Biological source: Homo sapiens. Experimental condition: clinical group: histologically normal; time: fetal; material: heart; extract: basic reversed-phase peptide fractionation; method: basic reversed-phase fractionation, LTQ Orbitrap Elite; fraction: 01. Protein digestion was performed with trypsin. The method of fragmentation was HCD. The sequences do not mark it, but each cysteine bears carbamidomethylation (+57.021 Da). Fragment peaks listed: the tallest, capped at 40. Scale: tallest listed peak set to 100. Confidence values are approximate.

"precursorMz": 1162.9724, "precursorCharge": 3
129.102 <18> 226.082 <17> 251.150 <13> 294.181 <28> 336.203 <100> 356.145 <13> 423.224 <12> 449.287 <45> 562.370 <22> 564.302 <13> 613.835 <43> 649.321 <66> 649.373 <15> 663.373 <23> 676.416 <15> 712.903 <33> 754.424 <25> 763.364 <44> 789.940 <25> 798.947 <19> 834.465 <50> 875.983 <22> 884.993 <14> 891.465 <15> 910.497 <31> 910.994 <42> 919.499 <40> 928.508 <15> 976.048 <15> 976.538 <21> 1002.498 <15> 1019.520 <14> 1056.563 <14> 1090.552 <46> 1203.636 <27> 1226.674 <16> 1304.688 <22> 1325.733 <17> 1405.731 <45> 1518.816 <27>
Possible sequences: {"VVHLLNDQHLGVVTAATSLITTLAQKNPEEFK": "high, 99%"}
PTMs: none | Precursor error: +2.1 ppm | Intensity explained: 96% | Taxon: Homo sapiens | Observed mass: 3485.895 Da
Interpreted peaks: 129.102 y1-H2O+ | 251.150 int HL | 294.181 y2+ | 336.203 b3+ | 356.145 int PEE | 423.224 y3+ | 449.287 b4+ | 562.370 b5+ | 613.835 b11++ | 649.321 y5+ | 663.373 b12++ | 676.416 b6+ | 712.903 b13++ | 754.424 b14-H2O++ | 763.364 y6+ | 789.940 b15-H2O++ | 798.947 b15++ | 834.465 b16++ | 875.983 b17-H2O++ | 884.993 b17++ | 891.465 y7+ | 910.497 y16++ | 910.994 y16++ iso1 | 919.499 b8+ | 928.508 b18++ | 976.048 b19-H2O++ | 976.538 b19-NH3++ | 1002.498 y8-NH3+ | 1019.520 y8+ | 1056.563 b9+ | 1090.552 y9+ | 1203.636 y10+ | 1226.674 b11+ | 1304.688 y11+ | 1325.733 b12+ | 1405.731 y12+ | 1518.816 y13+